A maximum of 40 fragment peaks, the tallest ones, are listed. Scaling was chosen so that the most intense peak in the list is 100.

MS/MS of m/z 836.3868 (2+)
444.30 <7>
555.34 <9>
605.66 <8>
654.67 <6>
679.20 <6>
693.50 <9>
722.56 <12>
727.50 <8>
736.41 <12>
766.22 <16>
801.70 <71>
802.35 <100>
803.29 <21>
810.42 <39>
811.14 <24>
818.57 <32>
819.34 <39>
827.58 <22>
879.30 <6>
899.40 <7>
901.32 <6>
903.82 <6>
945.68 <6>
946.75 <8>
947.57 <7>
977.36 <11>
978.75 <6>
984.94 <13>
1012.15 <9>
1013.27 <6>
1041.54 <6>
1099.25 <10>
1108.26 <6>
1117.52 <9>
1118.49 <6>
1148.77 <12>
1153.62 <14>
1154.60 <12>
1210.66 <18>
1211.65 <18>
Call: (+57.02)-IGSFGPQEDEFFNK
Est. probability: 35%
Alternative assignments: none close
Observed mass: 1670.759 Da
Peak identities:
| m/z | ion |
|---|---|
| 555.34 | y4 |
| 1153.62 | y9 |
| 1210.66 | y10 |
| 1117.52 | b10 |
| 444.30 | b4-H2O |
| 727.50 | b7-NH3 |
| 827.58 | precursor-H2O^2+ |
| 1118.49 | b10 isotope |
| 1154.60 | y9 isotope |

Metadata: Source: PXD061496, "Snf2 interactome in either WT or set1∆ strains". The sample analysed here came from Saccharomyces cerevisiae. Experimental condition: material: Snf2-GFP affinity purification; extract: GFP nanobody pull-down, in-gel trypsin digest. Protease for the digest: trypsin. Measured on Orbitrap Fusion. Expect fragment mass errors of up to 0.5 m/z.